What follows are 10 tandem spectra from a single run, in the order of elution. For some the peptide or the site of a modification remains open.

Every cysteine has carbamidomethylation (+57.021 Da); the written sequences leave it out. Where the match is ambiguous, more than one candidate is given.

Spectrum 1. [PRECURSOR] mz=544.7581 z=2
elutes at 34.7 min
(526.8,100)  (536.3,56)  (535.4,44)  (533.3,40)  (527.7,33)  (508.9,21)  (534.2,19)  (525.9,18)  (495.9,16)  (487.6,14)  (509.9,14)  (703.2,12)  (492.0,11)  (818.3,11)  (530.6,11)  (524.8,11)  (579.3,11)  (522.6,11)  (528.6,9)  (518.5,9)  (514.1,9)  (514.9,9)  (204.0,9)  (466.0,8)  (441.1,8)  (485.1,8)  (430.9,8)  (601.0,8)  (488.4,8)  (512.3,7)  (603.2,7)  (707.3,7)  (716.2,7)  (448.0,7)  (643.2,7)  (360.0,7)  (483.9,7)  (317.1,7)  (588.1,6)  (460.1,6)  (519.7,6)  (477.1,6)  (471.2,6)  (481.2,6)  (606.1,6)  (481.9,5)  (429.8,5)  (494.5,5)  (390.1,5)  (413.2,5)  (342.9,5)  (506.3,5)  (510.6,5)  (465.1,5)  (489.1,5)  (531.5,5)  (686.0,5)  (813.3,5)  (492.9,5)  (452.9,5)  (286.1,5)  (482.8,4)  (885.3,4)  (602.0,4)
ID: WGNQDQGVGK (confidence 0.90)
Mods: none
Formula: C46H69N15O16
Error: -2.8 ppm
Order not fixed by the main ion series: W1-Q4, D5-V8, G9-K10
Fragment matches: 204.0 [y2 +GK] | 603.2 [y6] | 286.1 [y3-17] | 471.2 [y5-17] | 535.4 [precursor-18^2]

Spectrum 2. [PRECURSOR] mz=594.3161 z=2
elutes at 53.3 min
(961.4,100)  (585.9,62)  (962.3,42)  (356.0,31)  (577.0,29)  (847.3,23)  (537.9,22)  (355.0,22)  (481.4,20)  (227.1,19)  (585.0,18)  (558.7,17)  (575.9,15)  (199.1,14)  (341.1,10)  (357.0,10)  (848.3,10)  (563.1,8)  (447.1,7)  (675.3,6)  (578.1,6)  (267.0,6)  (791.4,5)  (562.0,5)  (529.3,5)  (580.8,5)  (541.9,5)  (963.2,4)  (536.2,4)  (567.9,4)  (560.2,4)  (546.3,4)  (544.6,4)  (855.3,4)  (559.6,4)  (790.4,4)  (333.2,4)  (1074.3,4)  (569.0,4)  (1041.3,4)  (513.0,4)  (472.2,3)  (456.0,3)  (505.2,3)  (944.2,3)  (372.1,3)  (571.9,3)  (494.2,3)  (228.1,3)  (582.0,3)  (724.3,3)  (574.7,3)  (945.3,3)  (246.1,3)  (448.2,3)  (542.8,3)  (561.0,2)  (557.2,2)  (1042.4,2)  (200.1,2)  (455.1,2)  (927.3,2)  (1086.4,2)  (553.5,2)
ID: ILNGDDLNSVK (confidence 0.99)
Mods: none
Formula: C50H86N14O19
Error: -1.4 ppm
Order not fixed by the main ion series: none
Fragment matches: 246.1 [y2 +VK] | 333.2 [y3 +S] | 447.1 [y4 +N] | 560.2 [y5 +L] | 675.3 [y6 +D] | 790.4 [y7 +D] | 847.3 [y8 +G] | 961.4 [y9 +N] | 481.4 [y9^2] | 537.9 [y10^2 +L] | 227.1 [b2 +IL] | 341.1 [b3 +N] | 855.3 [b8] | 1041.3 [b10 +SV] | 724.3 [b7-17] | 199.1 [a2] | 585.0 [precursor-18^2] | 448.2 [y4 M+1] | 848.3 [y8 M+1] | 962.3 [y9 M+1] | 1042.4 [b10 M+1]

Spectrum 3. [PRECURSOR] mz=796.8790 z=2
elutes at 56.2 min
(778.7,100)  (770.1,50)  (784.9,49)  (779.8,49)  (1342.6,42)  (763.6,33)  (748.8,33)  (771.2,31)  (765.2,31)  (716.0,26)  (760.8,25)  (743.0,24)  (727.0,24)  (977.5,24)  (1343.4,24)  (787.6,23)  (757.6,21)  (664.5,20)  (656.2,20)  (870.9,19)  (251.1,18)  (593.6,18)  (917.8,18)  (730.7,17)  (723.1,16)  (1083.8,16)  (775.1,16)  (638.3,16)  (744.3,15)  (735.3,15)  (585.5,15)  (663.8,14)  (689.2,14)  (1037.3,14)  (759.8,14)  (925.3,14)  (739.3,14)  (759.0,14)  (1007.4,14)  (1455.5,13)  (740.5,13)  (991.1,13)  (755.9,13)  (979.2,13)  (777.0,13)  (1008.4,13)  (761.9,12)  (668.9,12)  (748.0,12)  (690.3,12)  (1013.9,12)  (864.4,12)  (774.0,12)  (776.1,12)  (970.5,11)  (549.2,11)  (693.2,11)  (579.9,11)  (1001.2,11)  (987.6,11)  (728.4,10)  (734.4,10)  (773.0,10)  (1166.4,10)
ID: HIYGDSPNCAAFLK (confidence 0.90)
Mods: only the fixed ones
Formula: C71H105N19O21S
Error: -1.2 ppm
Protein match: Cytosol aminopeptidase (PMACD_LOCUS605, A0A821LFF9)
Order not fixed by the main ion series: Y3-D5, S6-P7, N8-C9, A10-K14
Fragment matches: 549.2 [y5] | 1007.4 [y9] | 1342.6 [y12 +YGD] | 1455.5 [y13 +I] | 728.4 [y13^2] | 251.1 [b2 +HI] | 770.1 [b7] | 771.2 [b7 M+1] | 1343.4 [y12 M+1]

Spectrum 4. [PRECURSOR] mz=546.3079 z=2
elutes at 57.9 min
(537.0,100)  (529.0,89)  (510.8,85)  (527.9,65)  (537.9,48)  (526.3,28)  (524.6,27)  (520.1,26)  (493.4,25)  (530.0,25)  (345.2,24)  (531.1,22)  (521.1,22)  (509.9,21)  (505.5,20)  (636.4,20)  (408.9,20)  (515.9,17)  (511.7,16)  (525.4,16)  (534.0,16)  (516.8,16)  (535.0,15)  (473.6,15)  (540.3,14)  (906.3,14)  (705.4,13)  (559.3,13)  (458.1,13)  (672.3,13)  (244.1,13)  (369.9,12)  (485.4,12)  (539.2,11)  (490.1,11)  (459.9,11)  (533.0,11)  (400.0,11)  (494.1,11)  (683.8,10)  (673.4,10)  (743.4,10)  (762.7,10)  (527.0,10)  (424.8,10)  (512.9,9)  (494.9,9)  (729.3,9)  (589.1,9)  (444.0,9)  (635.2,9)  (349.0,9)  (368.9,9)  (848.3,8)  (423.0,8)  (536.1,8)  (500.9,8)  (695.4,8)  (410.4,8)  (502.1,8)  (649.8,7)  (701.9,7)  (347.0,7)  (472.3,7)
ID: ANYALTITPK (confidence 0.99)
Mods: none
Formula: C50H82N12O15
Error: -0.9 ppm
Order not fixed by the main ion series: N2-Y3, P9-K10
Fragment matches: 244.1 [y2 +PK] | 345.2 [y3 +T] | 458.1 [y4 +I] | 559.3 [y5 +T] | 672.3 [y6 +L] | 743.4 [y7 +A] | 510.8 [y9^2 +NY] | 349.0 [b3 +ANY] | 729.3 [b7-18] | 537.0 [precursor-18^2]

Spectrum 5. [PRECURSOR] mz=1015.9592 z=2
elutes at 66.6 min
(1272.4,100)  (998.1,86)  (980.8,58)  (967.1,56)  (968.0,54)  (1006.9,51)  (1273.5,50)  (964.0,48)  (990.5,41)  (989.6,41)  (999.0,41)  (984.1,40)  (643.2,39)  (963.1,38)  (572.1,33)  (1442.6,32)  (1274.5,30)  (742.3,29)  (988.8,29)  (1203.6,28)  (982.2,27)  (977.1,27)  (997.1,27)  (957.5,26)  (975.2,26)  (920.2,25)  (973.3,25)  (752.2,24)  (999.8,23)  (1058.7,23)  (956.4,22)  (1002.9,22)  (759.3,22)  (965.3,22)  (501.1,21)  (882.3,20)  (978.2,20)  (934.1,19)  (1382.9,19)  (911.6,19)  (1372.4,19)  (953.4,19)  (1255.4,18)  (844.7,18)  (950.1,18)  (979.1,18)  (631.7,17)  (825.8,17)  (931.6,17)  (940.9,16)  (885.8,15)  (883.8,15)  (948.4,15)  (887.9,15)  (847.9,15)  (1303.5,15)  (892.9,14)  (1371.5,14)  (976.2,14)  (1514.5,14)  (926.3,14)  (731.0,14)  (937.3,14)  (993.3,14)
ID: QNFQAAVGSDNFDTEM[+15.9949]LK (confidence 0.60); other (confidence 0.40)
Fragment matches: 752.2 [y6] | 1272.4 [y11] | 1371.5 [y12 +V] | 1442.6 [y13 +A] | 759.3 [b7] | 882.3 [y7-17] | 501.1 [b4-17] | 643.2 [b6-17] | 742.3 [b7-17] | 1006.9 [precursor-18^2] | 1273.5 [y11 M+1]

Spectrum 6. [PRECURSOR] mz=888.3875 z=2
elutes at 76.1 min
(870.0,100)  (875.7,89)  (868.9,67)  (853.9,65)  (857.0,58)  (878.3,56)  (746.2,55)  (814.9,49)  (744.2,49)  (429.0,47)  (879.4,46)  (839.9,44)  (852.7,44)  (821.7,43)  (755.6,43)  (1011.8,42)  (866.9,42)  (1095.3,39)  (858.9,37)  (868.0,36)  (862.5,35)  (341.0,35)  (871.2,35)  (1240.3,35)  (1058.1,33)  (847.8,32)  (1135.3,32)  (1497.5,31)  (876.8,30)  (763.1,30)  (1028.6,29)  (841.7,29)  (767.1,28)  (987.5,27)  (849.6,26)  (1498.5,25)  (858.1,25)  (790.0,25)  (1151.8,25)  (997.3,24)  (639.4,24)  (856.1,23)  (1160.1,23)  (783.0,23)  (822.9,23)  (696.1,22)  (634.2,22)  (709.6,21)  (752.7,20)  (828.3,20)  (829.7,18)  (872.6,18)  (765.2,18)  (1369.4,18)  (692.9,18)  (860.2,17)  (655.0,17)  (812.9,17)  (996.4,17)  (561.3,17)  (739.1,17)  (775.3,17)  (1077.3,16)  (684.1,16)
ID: MFEENEDEITDLYK (confidence 0.90)
Mods: none
Formula: C77H114N16O30S
Error: -0.2 ppm
Order not fixed by the main ion series: M1-F2, E3-E6, D7-I9, T10-K14
Fragment matches: 639.4 [y5] | 996.4 [y8 +DEI] | 1497.5 [y12] | 634.2 [b5-17] | 1498.5 [y12 M+1]

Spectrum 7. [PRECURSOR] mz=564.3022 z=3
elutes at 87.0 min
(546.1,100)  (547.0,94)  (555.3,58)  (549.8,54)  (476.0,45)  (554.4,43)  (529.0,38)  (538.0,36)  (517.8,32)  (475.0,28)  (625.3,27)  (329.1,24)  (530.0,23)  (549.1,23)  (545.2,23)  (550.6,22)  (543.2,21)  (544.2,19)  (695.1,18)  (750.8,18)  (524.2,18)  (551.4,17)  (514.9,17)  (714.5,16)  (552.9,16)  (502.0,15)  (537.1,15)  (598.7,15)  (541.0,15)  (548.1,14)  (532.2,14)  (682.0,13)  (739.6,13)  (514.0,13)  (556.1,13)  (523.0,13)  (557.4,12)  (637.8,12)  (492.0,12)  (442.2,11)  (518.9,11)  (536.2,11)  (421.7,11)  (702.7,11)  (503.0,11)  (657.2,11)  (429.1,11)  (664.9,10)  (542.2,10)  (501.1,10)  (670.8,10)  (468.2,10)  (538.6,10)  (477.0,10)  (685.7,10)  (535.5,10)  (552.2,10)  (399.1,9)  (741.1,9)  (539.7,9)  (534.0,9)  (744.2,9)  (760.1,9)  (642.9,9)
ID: VSACVSAFIVNTLGPR (confidence 0.90)
Mods: only the fixed ones
Formula: C74H123N21O22S
Error: -1.5 ppm
Order not fixed by the main ion series: V1-V10, G14-R16
Fragment matches: 329.1 [y3 +GPR] | 442.2 [y4 +L] | 543.2 [y5 +T] | 517.8 [b10^2] | 682.0 [b13^2 +NTL]

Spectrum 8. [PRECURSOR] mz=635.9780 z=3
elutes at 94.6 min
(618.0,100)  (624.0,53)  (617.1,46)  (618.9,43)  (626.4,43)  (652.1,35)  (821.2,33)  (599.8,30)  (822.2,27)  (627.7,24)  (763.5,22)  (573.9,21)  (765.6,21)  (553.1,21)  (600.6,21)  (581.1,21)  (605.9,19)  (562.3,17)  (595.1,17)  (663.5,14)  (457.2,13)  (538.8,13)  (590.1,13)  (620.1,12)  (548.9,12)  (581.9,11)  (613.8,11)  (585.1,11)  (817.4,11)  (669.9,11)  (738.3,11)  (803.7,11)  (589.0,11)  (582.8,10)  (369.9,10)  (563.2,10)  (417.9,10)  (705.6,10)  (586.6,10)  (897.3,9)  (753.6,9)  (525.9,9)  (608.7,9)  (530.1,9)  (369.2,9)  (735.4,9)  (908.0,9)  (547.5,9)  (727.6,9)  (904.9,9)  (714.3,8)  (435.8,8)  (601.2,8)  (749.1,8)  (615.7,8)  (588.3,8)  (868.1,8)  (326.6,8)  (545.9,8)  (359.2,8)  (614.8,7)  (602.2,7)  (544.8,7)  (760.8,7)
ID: FLTDLFESSTLAYDQR (confidence 0.90)
Mods: none
Formula: C86H128N20O29
Error: -1.8 ppm
Order not fixed by the main ion series: F1-L5, E7-L11, D14-R16
Fragment matches: 417.9 [y3 +DQR] | 581.1 [y4 +Y] | 652.1 [y5 +A] | 326.6 [y5^2] | 585.1 [y10^2] | 590.1 [b5]

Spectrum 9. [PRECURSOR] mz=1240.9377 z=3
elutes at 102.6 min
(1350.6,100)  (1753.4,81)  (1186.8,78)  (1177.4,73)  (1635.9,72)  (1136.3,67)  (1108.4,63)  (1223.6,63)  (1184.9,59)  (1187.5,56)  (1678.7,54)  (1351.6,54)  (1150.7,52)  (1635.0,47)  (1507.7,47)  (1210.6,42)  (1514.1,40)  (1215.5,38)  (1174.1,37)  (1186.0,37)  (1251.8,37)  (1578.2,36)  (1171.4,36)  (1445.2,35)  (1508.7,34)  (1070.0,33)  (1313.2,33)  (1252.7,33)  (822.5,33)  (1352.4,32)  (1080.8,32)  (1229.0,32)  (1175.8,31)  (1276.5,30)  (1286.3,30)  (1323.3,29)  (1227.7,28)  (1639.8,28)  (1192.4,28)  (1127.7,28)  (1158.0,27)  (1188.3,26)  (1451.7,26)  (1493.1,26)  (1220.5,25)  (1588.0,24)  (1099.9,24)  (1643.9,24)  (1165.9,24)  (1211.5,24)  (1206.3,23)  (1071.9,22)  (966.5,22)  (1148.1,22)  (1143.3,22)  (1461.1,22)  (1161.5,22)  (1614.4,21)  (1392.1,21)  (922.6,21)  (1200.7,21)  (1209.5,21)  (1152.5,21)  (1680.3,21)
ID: FETFEEVVDRANDSNYGLGAGVVTNDVTTALAFAK (confidence 0.90)
Mods: none
Formula: C164H250N42O57
Error: -1.1 ppm
Order not fixed by the main ion series: F1-D9, R10-S14, N15-L18, G19-A20, G21-V22, N25-V27, T28-A32, F33-K35
Fragment matches: 822.5 [y8] | 1150.7 [y11 +NDV] | 1251.8 [y12 +T] | 1350.6 [y13 +V] | 1635.0 [y17] | 1313.2 [y26^2] | 1639.8 [b14] | 1108.4 [b20^2] | 1286.3 [b24^2] | 1678.7 [b32^2] | 1127.7 [b21-18^2] | 1351.6 [y13 M+1]

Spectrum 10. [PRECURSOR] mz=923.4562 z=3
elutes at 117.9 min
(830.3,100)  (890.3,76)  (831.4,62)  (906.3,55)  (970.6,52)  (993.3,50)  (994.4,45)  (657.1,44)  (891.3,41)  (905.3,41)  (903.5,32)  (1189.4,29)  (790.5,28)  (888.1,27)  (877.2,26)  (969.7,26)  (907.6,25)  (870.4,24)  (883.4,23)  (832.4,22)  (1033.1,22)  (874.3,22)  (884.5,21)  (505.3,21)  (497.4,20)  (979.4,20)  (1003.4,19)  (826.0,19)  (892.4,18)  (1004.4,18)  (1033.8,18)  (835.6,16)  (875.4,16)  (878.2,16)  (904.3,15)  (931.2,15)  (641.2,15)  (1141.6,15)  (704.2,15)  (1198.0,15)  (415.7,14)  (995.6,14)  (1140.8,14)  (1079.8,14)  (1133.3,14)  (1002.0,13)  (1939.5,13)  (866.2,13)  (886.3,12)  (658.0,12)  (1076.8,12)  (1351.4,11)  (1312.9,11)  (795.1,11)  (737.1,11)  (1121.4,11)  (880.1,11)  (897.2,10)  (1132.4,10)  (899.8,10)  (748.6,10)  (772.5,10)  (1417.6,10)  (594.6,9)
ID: LQDIYAWLWDLETQYPEVMQVK (confidence 0.90)
Mods: none
Formula: C130H190N28O37S
Error: -3.6 ppm
Order not fixed by the main ion series: L1-A6, D10-L11, E12-T13, P16-V18, M19-K22
Fragment matches: 505.3 [y4] | 830.3 [y7 +PEV] | 415.7 [y7^2] | 993.3 [y8 +Y] | 497.4 [y8^2] | 1121.4 [y9 +Q] | 1351.4 [y11 +ET] | 790.5 [y13^2 +DL] | 883.4 [y14^2 +W] | 1033.1 [y16^2 +WL] | 704.2 [b6] | 890.3 [b7 +W] | 1003.4 [b8 +L] | 1189.4 [b9 +W] | 1417.6 [b11 +DL] | 969.7 [b15^2] | 1132.4 [b18^2 +PEV] | 831.4 [y7 M+1] | 891.3 [b7 M+1]

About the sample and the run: Organism(s): Pieris rapae rapae. The sample: health: wild-caught adult male. Proteolysis: trypsin. Precursors were fragmented using CID; instrument: Orbitrap Fusion Lumos. Fragment masses are of low resolution, good to about 0.5 m/z.